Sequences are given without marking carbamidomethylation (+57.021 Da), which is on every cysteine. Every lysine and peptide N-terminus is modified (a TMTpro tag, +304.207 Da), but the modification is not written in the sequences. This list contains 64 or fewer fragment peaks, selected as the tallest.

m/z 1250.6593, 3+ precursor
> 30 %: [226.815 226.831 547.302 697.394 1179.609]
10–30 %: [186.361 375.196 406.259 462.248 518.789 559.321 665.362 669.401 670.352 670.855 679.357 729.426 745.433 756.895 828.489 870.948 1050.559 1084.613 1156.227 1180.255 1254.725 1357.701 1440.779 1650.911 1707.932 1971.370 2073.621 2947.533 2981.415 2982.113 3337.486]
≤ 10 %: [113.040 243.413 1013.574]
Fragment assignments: 375.196 [y3 +AER] | 559.321 [y5 +AI] | 729.426 [y7 +GL] | 828.489 [y8 +V] | 1013.574 [y10 +NA] | 1084.613 [y11 +A] | 1254.725 [y13 +GL] | 1440.779 [y15 +GQ[Deamidated]] | 1650.911 [y17 +PL] | 1707.932 [y18 +G] | 406.259 [b1 +T] | 697.394 [b4 +PGH] | 462.248 [b6^2 +PE] | 518.789 [b7^2 +I] | 547.302 [b8^2 +G] | 1357.701 [b10 +YT] | 679.357 [b10^2] | 670.352 [b10-H2O^2] | 669.401 [a4] | 670.855 [b10-H2O^2 iso1]
Best hit: TPGHPEIGYTPGVETTTGPLGQ[Deamidated]GLANAVGLAIAER - good
Molecular formula: C159[13C]7H266N42[15N]2O54; Explained intensity: 49%; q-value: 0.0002; Observed mass: 3748.956 Da; Stretches of unproven order: P2-H4, P5-E6, Y9-T10, P11-T17, P19-L20, G21-Q22, G23-L24, N26-A27, G29-L30, A31-I32, A33-R35

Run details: Digestion enzyme: trypsin. The spectra were recorded on Orbitrap Fusion Lumos.